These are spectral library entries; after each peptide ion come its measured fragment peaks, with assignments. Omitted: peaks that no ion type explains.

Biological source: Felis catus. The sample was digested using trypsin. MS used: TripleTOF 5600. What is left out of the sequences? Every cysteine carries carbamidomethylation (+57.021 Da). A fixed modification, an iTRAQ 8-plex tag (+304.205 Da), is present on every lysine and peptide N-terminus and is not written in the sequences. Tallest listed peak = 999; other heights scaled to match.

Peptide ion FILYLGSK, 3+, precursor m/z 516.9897
- 136.076,745 = imm. Y
- 143.118,23 = internal LG-28
- 171.112,34 = internal LG
- 226.159,29 = y1(2+)
- 249.159,105 = internal LY-28
- 277.155,27 = internal LY
- 424.283,214 = a1
- 451.323,105 = y1
- 452.280,999 = b1
- 538.343,105 = y2
- 565.364,912 = b2
- 595.369,489 = y3
- 650.461,59 = a3
- 678.453,436 = b3
- 841.511,141 = b4
Confidence: 99%

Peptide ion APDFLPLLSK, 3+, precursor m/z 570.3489
- 305.212,142 = cleaved tag
- 348.252,55 = a1
- 360.155,53 = internal PDF
- 376.249,999 = b1
- 451.315,264 = y1
- 538.345,459 = y2
- 588.325,808 = b3
- 651.433,335 = y3
- 707.401,116 = a4
- 735.397,659 = b4
- 764.520,85 = y4
- 820.482,47 = a5
- 848.472,443 = b5
- 861.574,46 = y5
Confidence: 99%

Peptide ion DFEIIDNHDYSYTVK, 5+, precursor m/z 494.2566
- 102.056,79 = imm. E
- 110.071,281 = imm. H
- 136.075,795 = imm. Y
- 249.124,52 = internal FE-28
- 252.109,62 = internal NH
- 253.091,120 = internal HD
- 277.119,67 = internal FE
- 305.211,258 = cleaved tag
- 420.238,999 = b1
- 451.315,939 = y1
- 539.314,139 = a2
- 550.386,149 = y2
- 567.306,218 = b2
- 668.359,73 = a3
- 696.344,301 = b3
- 809.434,78 = b4
- 1403.682,71 = b9
Confidence: 99%

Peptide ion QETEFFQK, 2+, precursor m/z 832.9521
- 433.274,290 = b1
- 451.313,103 = y1
- 562.351,75 = y2-17
- 579.373,79 = y2
- 645.344,68 = b3-18
- 663.366,55 = b3
- 774.403,52 = b4-18
- 792.392,91 = b4
- 873.510,67 = y4
- 939.470,95 = b5
- 1086.546,95 = b6
- 1214.597,60 = b7
- 1215.629,51 = y7-17
- 1232.640,95 = y7
- 1664.910,999 = precursor
Confidence: 99%

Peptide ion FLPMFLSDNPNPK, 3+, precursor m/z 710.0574
- 305.210,191 = cleaved tag
- 376.171,137 = internal PMF
- 451.317,388 = y1
- 452.278,653 = b1
- 537.374,152 = a2
- 548.370,999 = y2
- 565.362,811 = b2
- 662.408,86 = y3
- 662.423,86 = b3
- 759.469,67 = y4
- 793.464,265 = b4
- 940.510,191 = b5
- 1053.610,64 = b6
Confidence: 99%